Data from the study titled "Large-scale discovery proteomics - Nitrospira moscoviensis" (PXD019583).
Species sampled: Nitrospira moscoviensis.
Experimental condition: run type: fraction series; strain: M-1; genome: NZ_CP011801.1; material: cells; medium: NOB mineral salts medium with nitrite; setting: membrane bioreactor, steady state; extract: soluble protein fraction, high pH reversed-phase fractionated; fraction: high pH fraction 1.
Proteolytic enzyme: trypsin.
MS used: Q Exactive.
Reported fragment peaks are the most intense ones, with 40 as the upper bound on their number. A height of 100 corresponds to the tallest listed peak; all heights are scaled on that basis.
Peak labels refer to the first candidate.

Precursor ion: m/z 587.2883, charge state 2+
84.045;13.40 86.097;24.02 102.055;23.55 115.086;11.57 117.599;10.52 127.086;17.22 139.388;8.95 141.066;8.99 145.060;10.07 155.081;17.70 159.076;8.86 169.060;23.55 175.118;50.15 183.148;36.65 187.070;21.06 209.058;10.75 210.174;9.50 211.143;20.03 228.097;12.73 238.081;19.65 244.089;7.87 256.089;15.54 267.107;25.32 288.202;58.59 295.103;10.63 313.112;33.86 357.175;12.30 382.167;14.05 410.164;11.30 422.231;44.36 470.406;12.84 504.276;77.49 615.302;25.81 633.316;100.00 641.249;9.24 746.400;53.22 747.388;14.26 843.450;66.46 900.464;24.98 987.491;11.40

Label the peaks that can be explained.
y5 at 633.316, y4 at 504.276, y7 at 843.450, y2 at 288.202, y6 at 746.400, y1 at 175.118, y7(2+) at 422.231, int. PL-28 at 183.148, b4-18 at 313.112, y5-18 at 615.302, y8 at 900.464, Imm-L/I at 86.097, a1 at 102.055, b2-18 at 169.060, b2 at 187.070, int. PL at 211.143, int. GP at 155.081, int. GP-28 at 127.086, b3-18 at 256.089, Imm-E-18 at 84.045, b5-18 at 410.164, int. GS at 145.060, a2 at 159.076

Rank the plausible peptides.
#1 EGSGPLESELR	confident